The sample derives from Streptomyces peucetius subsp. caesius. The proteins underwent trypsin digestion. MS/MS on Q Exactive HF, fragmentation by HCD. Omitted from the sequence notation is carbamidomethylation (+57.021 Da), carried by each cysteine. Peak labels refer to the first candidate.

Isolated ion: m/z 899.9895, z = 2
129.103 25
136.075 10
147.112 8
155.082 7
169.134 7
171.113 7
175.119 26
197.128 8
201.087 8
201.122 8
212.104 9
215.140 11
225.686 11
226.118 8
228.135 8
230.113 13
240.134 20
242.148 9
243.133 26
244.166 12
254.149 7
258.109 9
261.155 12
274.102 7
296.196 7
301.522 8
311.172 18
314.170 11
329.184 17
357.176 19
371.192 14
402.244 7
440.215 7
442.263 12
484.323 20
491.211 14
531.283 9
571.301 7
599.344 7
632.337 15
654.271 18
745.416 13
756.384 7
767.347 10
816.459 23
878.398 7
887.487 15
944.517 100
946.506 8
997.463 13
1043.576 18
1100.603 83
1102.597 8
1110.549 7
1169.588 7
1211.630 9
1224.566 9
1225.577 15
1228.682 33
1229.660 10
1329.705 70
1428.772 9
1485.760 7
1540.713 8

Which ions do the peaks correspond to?
175.12 → y1
402.24 → y3
531.28 → y4
632.34 → y5
745.42 → y6
816.46 → y7
887.49 → y8
944.52 → y9
1043.58 → y10
1100.60 → y11
1228.68 → y12
1329.71 → y13
1428.77 → y14
243.13 → b2
314.17 → b3
371.19 → b4
571.30 → b6
756.38 → b8
1211.63 → y12-NH3
215.14 → a2
201.09 → internal EA
201.12 → internal VT
212.10 → internal TQ-H2O
228.14 → internal NL
230.11 → internal TQ
258.11 → internal EAG
311.17 → internal VTQ-H2O
329.18 → internal VTQ
357.18 → internal ENL

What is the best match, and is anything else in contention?
IEAGVTQGVGAALTENLR (0.99)

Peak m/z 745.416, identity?
The signal at m/z 745.416 corresponds to y6, namely the last 6 residues (LTENLR), charge 1+.